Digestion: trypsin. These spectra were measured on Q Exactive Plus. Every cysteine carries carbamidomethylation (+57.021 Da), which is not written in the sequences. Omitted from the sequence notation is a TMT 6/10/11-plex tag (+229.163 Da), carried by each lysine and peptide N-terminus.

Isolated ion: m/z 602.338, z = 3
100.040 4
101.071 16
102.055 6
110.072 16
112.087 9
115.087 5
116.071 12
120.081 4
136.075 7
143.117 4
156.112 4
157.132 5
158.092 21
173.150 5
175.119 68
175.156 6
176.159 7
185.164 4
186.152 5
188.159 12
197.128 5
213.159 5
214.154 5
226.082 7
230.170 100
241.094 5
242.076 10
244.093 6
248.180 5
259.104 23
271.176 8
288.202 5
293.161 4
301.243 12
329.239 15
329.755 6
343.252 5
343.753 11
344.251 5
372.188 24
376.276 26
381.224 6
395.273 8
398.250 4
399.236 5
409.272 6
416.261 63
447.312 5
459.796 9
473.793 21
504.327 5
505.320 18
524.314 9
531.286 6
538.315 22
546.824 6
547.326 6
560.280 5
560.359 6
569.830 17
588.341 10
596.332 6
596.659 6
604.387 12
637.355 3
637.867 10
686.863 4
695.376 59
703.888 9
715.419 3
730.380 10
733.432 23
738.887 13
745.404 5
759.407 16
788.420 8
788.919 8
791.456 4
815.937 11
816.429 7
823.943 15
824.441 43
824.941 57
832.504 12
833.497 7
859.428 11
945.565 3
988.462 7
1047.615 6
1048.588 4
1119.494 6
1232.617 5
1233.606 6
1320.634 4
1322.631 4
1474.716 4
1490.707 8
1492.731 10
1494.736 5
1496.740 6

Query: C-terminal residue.
Arginine, R.

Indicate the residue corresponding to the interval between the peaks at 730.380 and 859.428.
A gap of 129.048 fits glutamate (E), residue mass 129.043.

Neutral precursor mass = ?
It comes to 1803.992 Da, via (m/z − 1.00728) × 3.

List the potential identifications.
VKMEEQADQIR
Confidence: 0.99

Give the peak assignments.
mz,ion
175.119,y1
288.202,y2
416.261,y3
531.286,y4
730.380,y6
859.428,y7
988.462,y8
738.887,y10++
329.239,b1
343.753,b2++
409.272,b3++
473.793,b4++
538.315,b5++
637.867,b7++
695.376,b8++
759.407,b9++
815.937,b10++
158.092,y1-NH3
271.176,y2-NH3
398.250,y3-H2O
399.236,y3-NH3
686.863,b8-NH3++
301.243,a1
596.332,p-H2O+++
596.659,p-NH3+++
101.071,Imm-Q
102.055,Imm-E
112.087,Imm-R-NH3
230.170,intact tag

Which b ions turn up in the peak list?
b1, b2, b3, b4, b5, b7, b8, b9 and b10.

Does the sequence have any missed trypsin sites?
1 found, after K2.

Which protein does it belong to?
Apolipoprotein E (APOE, P18649), residues 265 to 275; number of other genes with the same peptide: 4.

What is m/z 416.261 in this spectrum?
m/z 416.261 is due to y3, that is, the last 3 residues (QIR), charge 1+.